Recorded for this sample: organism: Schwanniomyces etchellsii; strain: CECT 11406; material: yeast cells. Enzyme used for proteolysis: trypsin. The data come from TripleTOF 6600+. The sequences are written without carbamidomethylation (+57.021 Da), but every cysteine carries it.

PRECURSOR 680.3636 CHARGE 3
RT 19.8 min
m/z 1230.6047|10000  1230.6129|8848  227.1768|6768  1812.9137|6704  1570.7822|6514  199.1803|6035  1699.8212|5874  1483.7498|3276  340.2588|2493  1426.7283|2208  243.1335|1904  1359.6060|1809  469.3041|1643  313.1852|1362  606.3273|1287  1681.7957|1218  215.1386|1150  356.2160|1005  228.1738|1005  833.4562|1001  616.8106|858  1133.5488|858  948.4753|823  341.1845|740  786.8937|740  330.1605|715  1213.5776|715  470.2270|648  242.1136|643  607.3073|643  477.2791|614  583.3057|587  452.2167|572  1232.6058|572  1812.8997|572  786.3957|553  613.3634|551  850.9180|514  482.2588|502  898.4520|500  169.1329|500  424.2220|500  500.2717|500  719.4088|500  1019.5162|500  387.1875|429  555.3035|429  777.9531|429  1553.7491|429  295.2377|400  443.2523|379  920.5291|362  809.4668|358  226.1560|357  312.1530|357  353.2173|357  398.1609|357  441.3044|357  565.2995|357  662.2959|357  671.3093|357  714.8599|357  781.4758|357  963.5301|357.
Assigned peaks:
- a2, 199.1803
- int(LE-CO), 215.1386
- b2, 227.1768
- int(SGP), 242.1136
- int(LE), 243.1335
- b3, 340.2588
- int(SGPV), 341.1845
- int(LLE), 356.2160
- int(LESG), 387.1875
- a4, 441.3044
- int(LLES), 443.2523
- b4, 469.3041
- y4, 477.2791
- y5, 606.3273
- b6, 613.3634
- y6, 719.4088
- b8, 809.4668
- y7, 833.4562
- y17-NH3++, 898.4520
- y8, 948.4753
- y9, 1019.5162
- y10, 1133.5488
- y11-NH3, 1213.5776
- y11, 1230.6047
- y13, 1426.7283
- y14, 1483.7498
- y15-NH3, 1553.7491
- y15, 1570.7822
- y16-H2O, 1681.7957
- y16, 1699.8212
- y17, 1812.9137
Candidate: LLLESGPVPNADNIESSKR (confidence 0.99)
Chemical formula: C87H147N25O31
Calculated mass: 2038.0695 Da
Share of listed intensity explained: 71%
Backbone bonds with an ion: 13 of 18
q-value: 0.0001
Observed mass: 2038.069 Da
Stretches of unproven order: P7-V8, S16-R19